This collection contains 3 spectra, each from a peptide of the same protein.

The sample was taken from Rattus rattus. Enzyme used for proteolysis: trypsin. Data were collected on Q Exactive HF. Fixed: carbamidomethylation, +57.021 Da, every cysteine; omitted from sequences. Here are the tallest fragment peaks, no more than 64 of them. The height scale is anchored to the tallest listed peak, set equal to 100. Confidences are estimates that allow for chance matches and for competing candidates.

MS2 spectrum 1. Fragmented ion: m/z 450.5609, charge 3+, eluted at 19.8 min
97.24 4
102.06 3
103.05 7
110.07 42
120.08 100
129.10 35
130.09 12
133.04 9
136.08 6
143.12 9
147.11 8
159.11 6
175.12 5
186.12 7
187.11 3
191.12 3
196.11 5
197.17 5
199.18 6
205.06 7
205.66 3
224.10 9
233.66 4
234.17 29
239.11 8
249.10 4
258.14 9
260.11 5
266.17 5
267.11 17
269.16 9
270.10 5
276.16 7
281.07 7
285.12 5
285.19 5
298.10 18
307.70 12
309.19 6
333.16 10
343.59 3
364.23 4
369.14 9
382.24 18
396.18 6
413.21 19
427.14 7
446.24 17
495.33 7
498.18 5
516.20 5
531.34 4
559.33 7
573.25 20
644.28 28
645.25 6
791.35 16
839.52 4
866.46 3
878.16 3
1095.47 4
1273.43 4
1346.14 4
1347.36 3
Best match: M[+15.9949]GKLIFACHEK, 0.99
Peak identities: imm. F = 120.08 | imm. H = 110.07 | y1-H2O = 129.10 | y5 = 644.28 | y4 = 573.25 | y3 = 413.21 | internal CH = 298.10 | b4-CH4SO = 382.24 | internal HE = 267.11 | b4 = 446.24 | y6 = 791.35 | y1-NH3 = 130.09 | b3 = 333.16 | b3-CH4SO = 269.16 | imm. C(cam) = 133.04 | y2-H2O = 258.14 | internal ACH = 369.14 | internal HE-CO = 239.11 | y1 = 147.11 | b2 = 205.06 | b5 = 559.33 | internal CHE = 427.14 | internal GK = 186.12 | y2 = 276.16 | b5-CH4SO = 495.33 | y6++ = 396.18 | internal ACHE = 498.18 | internal CH-CO = 270.10 | internal HE-H2O = 249.10 | imm. E = 102.06

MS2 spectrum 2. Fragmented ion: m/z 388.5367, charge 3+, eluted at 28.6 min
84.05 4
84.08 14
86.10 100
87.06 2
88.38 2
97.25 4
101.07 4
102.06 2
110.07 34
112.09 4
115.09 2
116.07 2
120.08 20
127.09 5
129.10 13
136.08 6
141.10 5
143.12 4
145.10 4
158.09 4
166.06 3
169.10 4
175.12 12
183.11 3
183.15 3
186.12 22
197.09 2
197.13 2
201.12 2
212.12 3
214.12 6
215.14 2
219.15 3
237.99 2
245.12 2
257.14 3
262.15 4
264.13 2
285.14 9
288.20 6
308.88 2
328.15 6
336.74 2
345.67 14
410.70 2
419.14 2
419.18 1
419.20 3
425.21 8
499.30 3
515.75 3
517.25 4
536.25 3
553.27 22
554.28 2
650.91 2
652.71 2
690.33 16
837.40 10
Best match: INVFHQYSR, 0.99
Peak identities: imm. L/I = 86.10 | imm. H = 110.07 | internal NV-CO = 186.12 | y4 = 553.27 | imm. F = 120.08 | y5 = 690.33 | y5++ = 345.67 | y1 = 175.12 | y6 = 837.40 | internal FH = 285.14 | y3 = 425.21 | imm. Y = 136.08 | internal NV = 214.12 | y2 = 262.15 | y1-NH3 = 158.09 | imm. Q-NH3 = 84.05 | y8-NH3++ = 517.25 | imm. R-NH3 = 112.09 | imm. Q = 101.07 | y4-NH3 = 536.25 | y6++ = 419.20 | internal FH-CO = 257.14 | imm. N = 87.06 | y2-NH3 = 245.12

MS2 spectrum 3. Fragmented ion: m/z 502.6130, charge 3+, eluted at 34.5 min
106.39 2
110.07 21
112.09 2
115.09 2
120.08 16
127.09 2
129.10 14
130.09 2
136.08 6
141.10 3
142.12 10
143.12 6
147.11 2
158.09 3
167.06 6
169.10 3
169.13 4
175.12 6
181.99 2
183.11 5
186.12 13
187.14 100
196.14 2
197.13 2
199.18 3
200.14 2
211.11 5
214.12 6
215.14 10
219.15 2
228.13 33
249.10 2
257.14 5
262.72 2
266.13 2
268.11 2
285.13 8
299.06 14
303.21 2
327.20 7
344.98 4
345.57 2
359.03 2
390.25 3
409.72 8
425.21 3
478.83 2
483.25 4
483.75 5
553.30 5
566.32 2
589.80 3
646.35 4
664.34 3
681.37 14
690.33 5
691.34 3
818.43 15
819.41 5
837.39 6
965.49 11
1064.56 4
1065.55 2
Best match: TIINVFHQYSRK, 0.99
Peak identities: a2 = 187.14 | internal IN = 228.13 | imm. H = 110.07 | imm. F = 120.08 | y6 = 818.43 | y5 = 681.37 | y1-H2O = 129.10 | internal NV-CO = 186.12 | y7 = 965.49 | b2 = 215.14 | internal FH = 285.13 | y6++ = 409.72 | internal INV = 327.20 | imm. Y = 136.08 | internal NV = 214.12 | internal FH-CO = 257.14 | y4 = 553.30 | y10++ = 646.35 | y7++ = 483.25 | y8 = 1064.56 | y9++ = 589.80 | y5-NH3 = 664.34 | y3 = 390.25 | y1-NH3 = 130.09 | y1 = 147.11 | internal HQ = 266.13 | imm. R-NH3 = 112.09 | b2-H2O = 197.13 | internal IN-CO = 200.14 | y2 = 303.21

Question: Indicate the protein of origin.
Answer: Protein S100-A9 (S100a9, P50116, Rattus norvegicus).

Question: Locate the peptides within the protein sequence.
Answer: TIINVFHQYSRK (15-26), INVFHQYSR (17-25), MGKLIFACHEK (84-94).

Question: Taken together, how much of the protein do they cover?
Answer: The peptides include 23 of the 113 residues of the protein (20%).